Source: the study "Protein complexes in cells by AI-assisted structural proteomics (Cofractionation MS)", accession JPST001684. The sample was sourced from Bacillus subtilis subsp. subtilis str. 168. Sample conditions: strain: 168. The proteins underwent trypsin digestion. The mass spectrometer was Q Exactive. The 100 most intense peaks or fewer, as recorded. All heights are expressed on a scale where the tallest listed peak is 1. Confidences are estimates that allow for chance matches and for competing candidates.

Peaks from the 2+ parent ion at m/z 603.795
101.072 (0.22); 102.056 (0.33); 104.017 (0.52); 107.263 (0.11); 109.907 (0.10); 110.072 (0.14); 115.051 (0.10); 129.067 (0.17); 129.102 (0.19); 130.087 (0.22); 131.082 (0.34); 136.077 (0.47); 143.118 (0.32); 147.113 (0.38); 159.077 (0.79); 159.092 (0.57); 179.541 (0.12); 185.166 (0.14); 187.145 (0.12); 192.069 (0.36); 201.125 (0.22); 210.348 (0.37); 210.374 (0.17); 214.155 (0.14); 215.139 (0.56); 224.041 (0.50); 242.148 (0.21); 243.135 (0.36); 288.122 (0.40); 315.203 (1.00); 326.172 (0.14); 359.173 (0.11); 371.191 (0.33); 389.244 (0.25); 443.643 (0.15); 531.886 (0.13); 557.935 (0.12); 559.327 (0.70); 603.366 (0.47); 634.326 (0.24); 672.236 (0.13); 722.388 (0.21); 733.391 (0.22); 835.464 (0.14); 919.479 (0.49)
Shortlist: {"TGEWVNMIEK": "99%"}
Formula: C53H83N13O17S
Share of listed intensity explained: 33%
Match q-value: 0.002
Source protein: Chaperonin GroEL (groEL, P28598)
Position in protein: 479-488
Organism: Bacillus subtilis
Cleavage: one end was not made by the enzyme
Residues whose order the peaks leave open: T1-G2, N6-M7, I8-E9
Fragment assignments: y1 147.113, y3 389.244, y5 634.326, y6 733.391, y7 919.479, b2 159.077, b3 288.122, y1-H2O 129.102, y1-NH3 130.087, a2 131.082, E immonium 102.056, W immonium 159.092